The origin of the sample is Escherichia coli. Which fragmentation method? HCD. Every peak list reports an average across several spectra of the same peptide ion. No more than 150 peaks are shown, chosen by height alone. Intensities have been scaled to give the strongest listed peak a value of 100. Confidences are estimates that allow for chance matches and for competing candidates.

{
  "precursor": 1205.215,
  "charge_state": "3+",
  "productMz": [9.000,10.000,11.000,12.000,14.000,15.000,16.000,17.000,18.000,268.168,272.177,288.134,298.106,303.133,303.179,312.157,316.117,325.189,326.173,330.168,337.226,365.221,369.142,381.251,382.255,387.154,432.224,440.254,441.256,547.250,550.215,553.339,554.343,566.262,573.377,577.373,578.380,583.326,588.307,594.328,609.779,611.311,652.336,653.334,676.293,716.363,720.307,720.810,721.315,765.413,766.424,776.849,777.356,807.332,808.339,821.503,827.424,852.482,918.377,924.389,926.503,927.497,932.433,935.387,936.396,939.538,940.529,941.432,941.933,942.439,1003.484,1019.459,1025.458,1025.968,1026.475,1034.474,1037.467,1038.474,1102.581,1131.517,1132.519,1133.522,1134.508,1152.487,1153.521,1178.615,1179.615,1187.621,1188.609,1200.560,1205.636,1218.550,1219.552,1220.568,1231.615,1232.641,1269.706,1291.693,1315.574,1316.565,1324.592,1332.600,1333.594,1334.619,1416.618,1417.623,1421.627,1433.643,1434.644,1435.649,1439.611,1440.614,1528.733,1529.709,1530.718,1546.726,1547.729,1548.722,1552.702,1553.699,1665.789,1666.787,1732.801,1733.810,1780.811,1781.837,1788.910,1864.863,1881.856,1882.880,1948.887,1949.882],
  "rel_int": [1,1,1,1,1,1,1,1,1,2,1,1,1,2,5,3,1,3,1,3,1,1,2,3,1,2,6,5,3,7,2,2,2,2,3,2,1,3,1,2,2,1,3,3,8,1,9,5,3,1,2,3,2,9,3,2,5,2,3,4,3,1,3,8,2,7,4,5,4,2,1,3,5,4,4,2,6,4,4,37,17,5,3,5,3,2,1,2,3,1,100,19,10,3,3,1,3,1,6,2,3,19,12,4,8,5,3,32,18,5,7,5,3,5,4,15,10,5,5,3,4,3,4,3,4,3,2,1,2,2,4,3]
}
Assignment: EADAYDKMLDTADLLDTWLTNSPVQMEDEQR (99%)
Elemental formula: C153H237N39O58S2 | Bonds covered: 24 of 30 | Protein: Uncharacterized protein YebG (yebG, P0ACY9) | Location: 24-54 | Species: Escherichia coli | Stretches of unproven order: E1-D3, D6-M8, T11-A12, Q30-R31
Peak identities: 288.134 (TW internal), 298.106 (b3-H2O), 303.133 (TNS internal), 303.179 (y2), 312.157 (LDT-H2O internal), 316.117 (b3), 325.189 (PVQ internal), 330.168 (LDT internal), 369.142 (b4-H2O), 387.154 (b4), 432.224 (y3), 547.250 (y4), 550.215 (b5), 566.262 (y9 2+), 609.779 (y10 2+), 676.293 (y5), 720.307 (b13 2+), 720.810 (b13 2+ M+1), 721.315 (b13 2+ M+2), 776.849 (b14 2+), 777.356 (b14 2+ M+1), 807.332 (y6), 808.339 (y6 M+1), 918.377 (y7-NH3), 924.389 (b8), 932.433 (b17-H2O 2+), 935.387 (y7), 936.396 (y7 M+1), 941.432 (b17 2+), 941.933 (b17 2+ M+1), 942.439 (b17 2+ M+2), 1019.459 (b9-H2O), 1025.458 (b18-H2O 2+), 1025.968 (b18-H2O 2+ M+1), 1026.475 (b18-H2O 2+ M+2), 1034.474 (y8), 1037.467 (b9), 1038.474 (b9 M+1), 1131.517 (y9), 1132.519 (y9 M+1), 1133.522 (y9 M+2), 1134.508 (y9 M+3), 1152.487 (b10), 1218.550 (y10), 1219.552 (y10 M+1), 1220.568 (y10 M+2), 1315.574 (y11-NH3), 1316.565 (y11-NH3 M+1), 1324.592 (b12), 1332.600 (y11), 1333.594 (y11 M+1), 1334.619 (y11 M+2), 1416.618 (y12-NH3), 1417.623 (y12-NH3 M+1), 1433.643 (y12), 1434.644 (y12 M+1), 1435.649 (y12 M+2), 1439.611 (b13), 1440.614 (b13 M+1), 1528.733 (y13-H2O), 1529.709 (y13-NH3), 1530.718 (y13-NH3 M+1), 1546.726 (y13), 1547.729 (y13 M+1), 1548.722 (y13 M+2), 1552.702 (b14), 1553.699 (b14 M+1), 1665.789 (b15), 1666.787 (b15 M+1), 1732.801 (y14), 1733.810 (y14 M+1), 1780.811 (b16), 1781.837 (b16 M+1), 1881.856 (b17), 1882.880 (b17 M+1), 1948.887 (y16), 1949.882 (y16 M+1)